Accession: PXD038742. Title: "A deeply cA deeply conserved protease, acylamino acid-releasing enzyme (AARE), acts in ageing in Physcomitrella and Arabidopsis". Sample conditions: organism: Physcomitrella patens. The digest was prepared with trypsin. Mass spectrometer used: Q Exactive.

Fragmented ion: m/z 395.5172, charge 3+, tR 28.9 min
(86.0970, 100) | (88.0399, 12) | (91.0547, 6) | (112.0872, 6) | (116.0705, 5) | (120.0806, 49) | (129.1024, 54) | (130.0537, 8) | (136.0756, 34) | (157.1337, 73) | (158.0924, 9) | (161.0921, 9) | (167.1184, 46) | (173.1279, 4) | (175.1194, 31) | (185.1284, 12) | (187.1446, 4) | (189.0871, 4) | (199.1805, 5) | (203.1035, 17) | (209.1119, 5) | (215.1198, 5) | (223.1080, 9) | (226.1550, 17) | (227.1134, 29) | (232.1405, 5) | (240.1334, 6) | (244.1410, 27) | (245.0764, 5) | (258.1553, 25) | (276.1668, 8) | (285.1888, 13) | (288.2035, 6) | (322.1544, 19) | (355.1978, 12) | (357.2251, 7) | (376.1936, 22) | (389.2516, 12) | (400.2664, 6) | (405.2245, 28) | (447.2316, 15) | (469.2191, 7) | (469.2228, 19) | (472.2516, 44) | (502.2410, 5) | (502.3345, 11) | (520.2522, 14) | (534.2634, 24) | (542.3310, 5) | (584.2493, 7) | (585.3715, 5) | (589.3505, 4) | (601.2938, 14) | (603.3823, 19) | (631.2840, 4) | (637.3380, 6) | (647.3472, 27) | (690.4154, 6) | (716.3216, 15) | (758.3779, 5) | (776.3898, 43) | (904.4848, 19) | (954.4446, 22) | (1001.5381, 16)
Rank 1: SRIDEDFM[+15.9949]R, probability 0.99
Formula: C48H77N15O18S
Backbone bonds with an ion: 7 of 8
Neutral mass: 1183.530 Da
What each peak is:
mz,ion
86.10,imm L/I
88.04,imm D
112.09,imm R-NH3
120.08,imm F
158.09,y1-NH3
175.12,y1
227.11,b2-NH3
244.14,b2
258.16,y2-CH4SO
322.15,y2
357.23,b3
405.22,y3-CH4SO
469.22,y3
472.25,b4
520.25,y4-CH4SO
584.25,y4
601.29,b5
716.32,b6
Likely co-fragmented peptide: AIPKELSAGSGR, charge 3, m/z 395.89; its peaks: b2 185.13, y2 232.14, y4 376.19, y5 447.23, y6 534.26, y7 647.35, y8 776.39, y9 904.48, y10 1001.54